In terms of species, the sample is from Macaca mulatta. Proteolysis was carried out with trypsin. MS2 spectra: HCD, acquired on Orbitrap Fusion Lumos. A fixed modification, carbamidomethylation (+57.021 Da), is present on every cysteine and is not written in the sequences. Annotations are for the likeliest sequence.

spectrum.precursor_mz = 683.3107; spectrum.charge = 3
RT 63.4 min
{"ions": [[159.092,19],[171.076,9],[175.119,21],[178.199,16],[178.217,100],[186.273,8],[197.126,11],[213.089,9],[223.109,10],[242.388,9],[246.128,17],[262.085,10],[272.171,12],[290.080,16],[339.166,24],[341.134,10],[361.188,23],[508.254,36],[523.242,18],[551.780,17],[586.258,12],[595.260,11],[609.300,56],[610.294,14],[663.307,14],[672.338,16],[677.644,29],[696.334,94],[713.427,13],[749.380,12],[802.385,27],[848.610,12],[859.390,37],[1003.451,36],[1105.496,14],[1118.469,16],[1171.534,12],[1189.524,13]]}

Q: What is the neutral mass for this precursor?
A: Evaluating 3 × (m/z − 1.00728) gives 2046.910 Da.

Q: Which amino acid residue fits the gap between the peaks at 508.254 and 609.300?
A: Subtraction gives 101.046, which matches the residue mass of threonine (T) (101.048).

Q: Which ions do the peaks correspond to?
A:
* 175.119 = y1 +R
* 361.188 = y3 +GE
* 508.254 = y4 +F
* 609.300 = y5 +T
* 696.334 = y6 +S
* 859.390 = y7 +Y
* 1003.451 = y9 +GS
* 1118.469 = y10 +D
* 339.166 = b3 +(pyro)-QLN
* 523.242 = b8++
* 1189.524 = b10 +GS
* 595.260 = b10++
* 749.380 = b6-H2O
* 1171.534 = b10-H2O
* 586.258 = b10-H2O++
* 197.126 = a2
* 677.644 = precursor-NH3+++

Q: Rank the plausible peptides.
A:
1. (pyro)-QLNYKHYDGSYSTFGER: 99%